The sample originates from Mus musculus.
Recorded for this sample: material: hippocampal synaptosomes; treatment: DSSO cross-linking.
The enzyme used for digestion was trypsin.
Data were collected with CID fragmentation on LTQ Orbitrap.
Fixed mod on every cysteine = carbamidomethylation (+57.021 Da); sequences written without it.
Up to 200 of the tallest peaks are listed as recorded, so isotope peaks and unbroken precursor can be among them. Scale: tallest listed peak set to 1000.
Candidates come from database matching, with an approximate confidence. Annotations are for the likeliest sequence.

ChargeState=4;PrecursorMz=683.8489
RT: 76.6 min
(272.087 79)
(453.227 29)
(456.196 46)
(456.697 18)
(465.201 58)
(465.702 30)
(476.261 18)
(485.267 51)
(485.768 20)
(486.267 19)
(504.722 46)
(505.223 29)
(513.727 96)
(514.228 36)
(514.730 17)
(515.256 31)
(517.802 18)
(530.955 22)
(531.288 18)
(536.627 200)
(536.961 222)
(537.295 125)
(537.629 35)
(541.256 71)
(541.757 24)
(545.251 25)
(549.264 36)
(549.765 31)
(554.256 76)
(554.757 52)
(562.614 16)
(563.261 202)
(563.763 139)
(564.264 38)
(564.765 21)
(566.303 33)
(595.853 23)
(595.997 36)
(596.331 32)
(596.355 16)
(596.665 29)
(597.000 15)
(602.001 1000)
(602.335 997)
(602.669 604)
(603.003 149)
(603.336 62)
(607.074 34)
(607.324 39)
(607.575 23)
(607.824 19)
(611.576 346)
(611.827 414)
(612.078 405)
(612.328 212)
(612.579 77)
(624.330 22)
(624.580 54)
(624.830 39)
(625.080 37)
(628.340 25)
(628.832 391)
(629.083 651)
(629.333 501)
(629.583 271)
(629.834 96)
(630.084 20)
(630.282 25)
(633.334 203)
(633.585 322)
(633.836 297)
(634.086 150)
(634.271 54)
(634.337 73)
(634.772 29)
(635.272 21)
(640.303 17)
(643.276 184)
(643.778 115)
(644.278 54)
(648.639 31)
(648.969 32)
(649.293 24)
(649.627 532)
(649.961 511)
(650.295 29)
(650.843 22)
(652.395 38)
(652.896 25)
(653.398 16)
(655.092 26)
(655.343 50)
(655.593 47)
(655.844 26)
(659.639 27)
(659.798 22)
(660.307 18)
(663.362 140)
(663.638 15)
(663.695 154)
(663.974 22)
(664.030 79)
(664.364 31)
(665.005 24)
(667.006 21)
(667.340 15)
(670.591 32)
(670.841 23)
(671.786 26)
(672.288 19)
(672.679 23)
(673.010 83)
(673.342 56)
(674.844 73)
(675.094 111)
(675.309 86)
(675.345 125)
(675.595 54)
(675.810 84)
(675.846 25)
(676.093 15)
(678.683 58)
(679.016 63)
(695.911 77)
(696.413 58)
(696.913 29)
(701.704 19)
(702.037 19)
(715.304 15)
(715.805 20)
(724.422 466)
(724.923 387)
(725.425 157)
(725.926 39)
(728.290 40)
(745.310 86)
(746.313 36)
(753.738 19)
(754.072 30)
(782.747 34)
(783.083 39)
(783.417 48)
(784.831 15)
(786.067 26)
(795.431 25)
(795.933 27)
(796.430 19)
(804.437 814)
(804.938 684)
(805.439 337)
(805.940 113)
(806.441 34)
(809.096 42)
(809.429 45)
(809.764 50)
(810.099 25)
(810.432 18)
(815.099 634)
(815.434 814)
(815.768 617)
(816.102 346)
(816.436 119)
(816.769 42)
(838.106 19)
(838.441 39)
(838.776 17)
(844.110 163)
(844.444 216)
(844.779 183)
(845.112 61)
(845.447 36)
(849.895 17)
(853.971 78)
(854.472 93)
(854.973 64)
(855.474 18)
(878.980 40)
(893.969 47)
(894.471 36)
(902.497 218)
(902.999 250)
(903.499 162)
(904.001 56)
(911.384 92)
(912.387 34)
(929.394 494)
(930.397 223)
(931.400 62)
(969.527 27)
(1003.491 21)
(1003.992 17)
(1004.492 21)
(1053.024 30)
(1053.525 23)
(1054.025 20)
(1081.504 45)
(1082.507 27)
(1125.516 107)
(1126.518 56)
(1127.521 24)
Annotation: 515.256 y5; 628.340 y6; 517.802 y10(2+); 595.853 y11(2+); 652.395 y12(2+); 695.911 y13(2+); 724.422 y14(2+); 804.437 y15(2+); 536.627 y15(3+); 853.971 y16(2+); 902.497 y17(2+); 602.001 y17(3+); 663.362 y19(3+); 701.704 y20(3+); 753.738 y21(3+); 782.747 y22(3+); 815.099 y23(3+); 611.576 y23(4+); 844.110 y24(3+); 633.334 y24(4+); 655.092 y25(4+); 630.282 b6; 745.310 b7; 929.394 b9; 465.201 b9(2+); 513.727 b10(2+); 1125.516 b11; 563.261 b11(2+); 643.276 b12(2+); 671.786 b13(2+); 715.304 b14(2+); 849.895 b16(2+); 1003.491 b19(2+); 1053.024 b20(2+); 795.431 y15-H2O(2+); 272.087 b3-H2O; 728.290 b7-NH3; 911.384 b9-H2O; 456.196 b9-H2O(2+); 504.722 b10-H2O(2+); 554.256 b11-H2O(2+); 634.271 b12-H2O(2+); 640.303 int. PSRDPS; 456.697 b9-H2O(2+)+i; 465.702 b9(2+)+i; 505.223 b10-H2O(2+)+i; 514.228 b10(2+)+i; 514.730 b10(2+)+2i; 536.961 y15(3+)+i; 537.295 y15(3+)+2i; 537.629 y15(3+)+3i; 554.757 b11-H2O(2+)+i; 563.763 b11(2+)+i; 564.264 b11(2+)+2i; 564.765 b11(2+)+3i; 596.355 y11(2+)+i; 602.335 y17(3+)+i; 602.669 y17(3+)+2i; 603.003 y17(3+)+3i; 611.827 y23(4+)+i; 612.078 y23(4+)+2i; 612.328 y23(4+)+3i; 633.585 y24(4+)+i; 633.836 y24(4+)+2i; 634.086 y24(4+)+3i; 634.772 b12-H2O(2+)+i; 635.272 b12-H2O(2+)+2i; 643.778 b12(2+)+i; 644.278 b12(2+)+2i; 652.896 y12(2+)+i; 653.398 y12(2+)+2i; 655.343 y25(4+)+i; 655.593 y25(4+)+2i; 655.844 y25(4+)+3i; 663.695 y19(3+)+i; 664.030 y19(3+)+2i; 664.364 y19(3+)+3i; 672.288 b13(2+)+i; 696.413 y13(2+)+i; 696.913 y13(2+)+2i; 702.037 y20(3+)+i; 715.805 b14(2+)+i; 724.923 y14(2+)+i; 725.425 y14(2+)+2i; 725.926 y14(2+)+3i; 746.313 b7+i; 754.072 y21(3+)+i; 783.083 y22(3+)+i; 783.417 y22(3+)+2i; 795.933 y15-H2O(2+)+i; 796.430 y15-H2O(2+)+2i; 804.938 y15(2+)+i; 805.439 y15(2+)+2i; 805.940 y15(2+)+3i; 815.434 y23(3+)+i; 815.768 y23(3+)+2i; 816.102 y23(3+)+3i; 844.444 y24(3+)+i; 844.779 y24(3+)+2i; 845.112 y24(3+)+3i; 854.472 y16(2+)+i; 854.973 y16(2+)+2i; 855.474 y16(2+)+3i; 902.999 y17(2+)+i; 903.499 y17(2+)+2i; 904.001 y17(2+)+3i; 912.387 b9-H2O+i; 930.397 b9+i; 931.400 b9+2i; 1003.992 b19(2+)+i; 1004.492 b19(2+)+2i; 1053.525 b20(2+)+i; 1054.025 b20(2+)+2i; 1126.518 b11+i; 1127.521 b11+2i
Candidate: DSSPSRDPSPVCGSLRPPIVIHSSGK (confidence 0.99)
PTMs: only the fixed ones; Theoretical neutral mass: 2731.3712 Da; Share of listed intensity explained: 74%; Backbone bonds with an ion: 18 of 25; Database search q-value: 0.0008; Protein: Microtubule-associated serine/threonine-protein kinase 3 (Mast3, Q3U214); Location: 949-974; Protein's organism: Mus musculus; Observed mass: 2731.366 Da; Residues whose order the peaks leave open: P8-S9, P17-I19, H22-K26